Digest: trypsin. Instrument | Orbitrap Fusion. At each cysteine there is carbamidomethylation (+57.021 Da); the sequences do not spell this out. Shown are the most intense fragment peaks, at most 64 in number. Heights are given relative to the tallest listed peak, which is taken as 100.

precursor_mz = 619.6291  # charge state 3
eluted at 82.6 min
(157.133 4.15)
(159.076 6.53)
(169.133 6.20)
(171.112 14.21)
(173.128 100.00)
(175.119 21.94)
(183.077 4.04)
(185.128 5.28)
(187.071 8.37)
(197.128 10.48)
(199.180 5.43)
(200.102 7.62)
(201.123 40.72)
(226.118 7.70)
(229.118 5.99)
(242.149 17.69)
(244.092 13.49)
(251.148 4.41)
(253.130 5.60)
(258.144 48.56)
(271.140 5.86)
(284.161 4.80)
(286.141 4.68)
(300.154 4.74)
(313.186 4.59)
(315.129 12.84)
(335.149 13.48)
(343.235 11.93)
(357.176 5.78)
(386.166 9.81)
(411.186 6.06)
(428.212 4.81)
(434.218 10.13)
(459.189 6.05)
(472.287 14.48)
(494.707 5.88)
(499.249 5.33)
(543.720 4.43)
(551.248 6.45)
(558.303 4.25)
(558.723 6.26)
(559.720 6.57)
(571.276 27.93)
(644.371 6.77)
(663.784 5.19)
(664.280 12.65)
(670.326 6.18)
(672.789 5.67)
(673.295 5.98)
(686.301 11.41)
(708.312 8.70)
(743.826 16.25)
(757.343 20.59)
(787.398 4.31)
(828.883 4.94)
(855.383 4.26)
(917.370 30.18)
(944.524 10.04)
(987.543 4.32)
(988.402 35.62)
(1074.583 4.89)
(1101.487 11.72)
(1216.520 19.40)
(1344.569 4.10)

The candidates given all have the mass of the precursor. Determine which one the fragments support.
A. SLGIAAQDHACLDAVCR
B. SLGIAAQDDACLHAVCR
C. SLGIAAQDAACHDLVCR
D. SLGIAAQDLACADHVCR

Best fit: D
Per candidate, the matched b and y ions number 14 for A, 14 for B, 13 for C and 21 for D.

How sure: high
Explained peaks: 173.128 (a2) | 258.144 (b3) | 201.123 (b2) | 988.402 (y8) | 917.370 (y7) | 571.276 (y4) | 175.119 (y1) | 757.343 (y6) | 1216.520 (y10) | 242.149 (internal GIA) | 743.826 (y13++) | 171.112 (internal LG) | 244.092 (internal QD) | 335.149 (y2) | 315.129 (internal AQD) | 664.280 (y11-NH3++) | 1101.487 (y9) | 686.301 (y5) | 434.218 (y3) | 386.166 (internal AAQD) | 708.312 (y12++) | 200.102 (internal AQ) | 551.248 (y9++) | 459.189 (y7++) | 229.118 (internal DL) | 673.295 (y11++ isotope) | 494.707 (y8++) | 271.140 (internal AAQ) | 672.789 (y11++) | 185.128 (internal IA) | 663.784 (y11-H2O++) | 828.883 (y15++) | 428.212 (internal AQDL) | 300.154 (internal DLA) | 286.141 (y4++) | 313.186 (internal GIAA) | 157.133 (internal IA-CO) | 1344.569 (y11)
Another precursor seems to contribute: GEVAGYAHSTDVSIPSLR (3+), giving 187.071 (b2) | 357.176 (b4) | 472.287 (y4) | 987.543 (y9) | 1074.583 (y10)